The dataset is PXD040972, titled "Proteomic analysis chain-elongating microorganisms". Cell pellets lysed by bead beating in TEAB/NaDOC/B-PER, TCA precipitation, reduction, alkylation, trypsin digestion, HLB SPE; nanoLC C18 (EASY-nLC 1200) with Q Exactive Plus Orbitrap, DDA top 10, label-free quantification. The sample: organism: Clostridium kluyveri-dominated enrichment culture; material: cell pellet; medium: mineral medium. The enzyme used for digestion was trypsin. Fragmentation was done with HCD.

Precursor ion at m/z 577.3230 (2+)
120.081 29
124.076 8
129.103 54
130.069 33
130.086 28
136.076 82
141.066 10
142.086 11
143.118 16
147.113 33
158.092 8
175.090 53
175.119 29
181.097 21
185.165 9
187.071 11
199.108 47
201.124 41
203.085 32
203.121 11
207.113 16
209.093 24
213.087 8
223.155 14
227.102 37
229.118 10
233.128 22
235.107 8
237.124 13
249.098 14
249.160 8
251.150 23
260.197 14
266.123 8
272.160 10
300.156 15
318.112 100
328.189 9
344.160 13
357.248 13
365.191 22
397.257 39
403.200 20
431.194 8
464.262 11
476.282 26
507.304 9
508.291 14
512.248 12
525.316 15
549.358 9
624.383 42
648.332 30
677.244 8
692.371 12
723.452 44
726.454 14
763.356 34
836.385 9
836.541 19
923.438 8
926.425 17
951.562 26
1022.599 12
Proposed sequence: MADIVVQHIK (99%)
PTMs: none | Elemental formula: C51H88N14O14S | Calculated mass: 1152.6325 Da | Mass error: -0.9 ppm | Matched intensity: 46% | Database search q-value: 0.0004
Interpreted peaks: [(129.103, "y(1)-18"), (130.086, "y(1)-17"), (147.113, "y(1)"), (175.090, "a(2)"), (203.085, "b(2)"), (260.197, "y(2)"), (300.156, "internal ADI"), (318.112, "b(3)"), (328.189, "internal DIV"), (365.191, "internal VQH"), (397.257, "y(3)"), (403.200, "a(4)"), (431.194, "b(4)"), (464.262, "internal VVQH"), (476.282, "y(8)^2"), (507.304, "y(4)-18"), (508.291, "y(4)-17"), (525.316, "y(4)"), (624.383, "y(5)"), (723.452, "y(6)"), (836.541, "y(7)"), (951.562, "y(8)"), (1022.599, "y(9)")]